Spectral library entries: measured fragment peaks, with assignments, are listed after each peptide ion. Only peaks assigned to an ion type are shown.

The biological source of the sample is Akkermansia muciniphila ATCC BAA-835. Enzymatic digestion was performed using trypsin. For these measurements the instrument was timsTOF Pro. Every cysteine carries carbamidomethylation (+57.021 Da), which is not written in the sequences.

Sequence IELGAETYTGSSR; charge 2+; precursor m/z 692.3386
215.138	44	a2
242.150	64	internal-LGA
243.134	188	b2
349.184	28	y3
356.219	112	b3
406.204	160	y4
413.237	82	b4
456.277	63	a5
484.272	99	b5
505.730	59	y10-H2O++
507.251	187	y5
562.264	56	y11-H2O++
613.315	120	b6
627.293	23	y12-NH3++
670.313	302	y6
696.351	33	b7-H2O
714.362	79	b7
771.358	437	y7
882.388	34	y8-H2O
900.400	335	y8
971.442	180	y9
1028.459	456	y10
1141.543	828	y11
1270.589	208	y12
1383.672	999	precursor
Certainty: almost certain

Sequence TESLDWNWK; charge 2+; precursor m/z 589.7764
203.103	71	a2
231.097	140	b2
274.120	23	internal-DW-CO
300.117	80	b3-H2O
302.112	11	internal-DW
316.164	16	y2-NH3
318.129	95	b3
333.192	78	y2
413.199	41	b4-H2O
416.155	28	internal-DWN
430.209	56	y3-NH3
445.194	13	internal-ESLD
447.233	152	y3
465.725	14	y7-H2O++
502.227	26	internal-SLDW
528.231	30	b5-H2O
546.237	46	b5
602.235	12	internal-DWNW
633.311	262	y4
730.322	12	y5-H2O
731.314	62	y5-NH3
748.338	472	y5
828.353	17	b7-H2O
861.422	266	y6
930.438	16	y7-H2O
931.428	39	y7-NH3
948.452	999	y7
1059.489	40	y8-H2O
1077.496	111	y8
1178.544	195	precursor
Certainty: almost certain

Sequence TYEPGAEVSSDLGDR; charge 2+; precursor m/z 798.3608
237.123	58	a2
265.118	70	b2
355.161	16	internal-EPGA
366.168	11	a3
394.160	170	b3
454.227	13	internal-PGAEV
460.251	21	y4
491.213	12	b4
575.271	32	y5
619.266	43	b6
657.300	33	y13-H2O++
662.307	32	y6
748.313	24	b7
749.341	133	y7
847.376	14	b8
848.406	131	y8
977.448	64	y9
1105.510	17	y11
1202.562	999	y12
1331.603	275	y13
1595.714	493	precursor
Certainty: almost certain